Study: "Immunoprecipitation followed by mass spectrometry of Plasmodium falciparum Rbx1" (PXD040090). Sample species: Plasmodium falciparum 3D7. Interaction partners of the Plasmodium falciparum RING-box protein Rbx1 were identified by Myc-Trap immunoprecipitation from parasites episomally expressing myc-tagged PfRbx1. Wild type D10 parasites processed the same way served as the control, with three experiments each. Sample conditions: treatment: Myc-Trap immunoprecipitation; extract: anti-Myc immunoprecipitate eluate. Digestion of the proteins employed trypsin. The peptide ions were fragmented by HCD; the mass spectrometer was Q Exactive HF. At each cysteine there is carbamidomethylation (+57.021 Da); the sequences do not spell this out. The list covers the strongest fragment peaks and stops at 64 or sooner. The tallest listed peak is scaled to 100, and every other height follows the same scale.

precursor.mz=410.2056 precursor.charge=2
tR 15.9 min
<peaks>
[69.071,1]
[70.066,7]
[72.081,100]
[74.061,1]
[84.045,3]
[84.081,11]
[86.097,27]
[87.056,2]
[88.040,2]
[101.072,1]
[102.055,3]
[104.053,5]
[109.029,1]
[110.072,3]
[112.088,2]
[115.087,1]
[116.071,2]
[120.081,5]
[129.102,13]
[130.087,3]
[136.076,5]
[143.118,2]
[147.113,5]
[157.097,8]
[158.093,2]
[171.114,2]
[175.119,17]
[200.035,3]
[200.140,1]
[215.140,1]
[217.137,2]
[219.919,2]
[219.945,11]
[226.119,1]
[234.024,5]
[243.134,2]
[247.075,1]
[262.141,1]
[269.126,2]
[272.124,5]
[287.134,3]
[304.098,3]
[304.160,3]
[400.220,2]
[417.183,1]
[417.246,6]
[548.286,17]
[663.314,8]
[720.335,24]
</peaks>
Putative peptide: VGDMIER, probability 99%
Mods: none
Mass error: +1.2 ppm
Bond coverage: 6 of 6
Protein match: T-complex protein 1 subunit epsilon (PF3D7_0320300, O97282)
Protein's organism: Plasmodium falciparum
Measured neutral mass: 818.397 Da
Identified fragments:
175.119	y1
304.160	y2
417.246	y3
548.286	y4
663.314	y5
720.335	y6
157.097	b2
272.124	b3
158.093	y1-NH3
287.134	y2-NH3
400.220	y3-NH3
129.102	a2
215.140	int IE-CO
243.134	int IE
247.075	int DM
304.098	int GDM
417.183	int GDMI
72.081	immonium V
84.045	immonium E-H2O
86.097	immonium L/I
88.040	immonium D
102.055	immonium E
104.053	immonium M
112.088	immonium R-NH3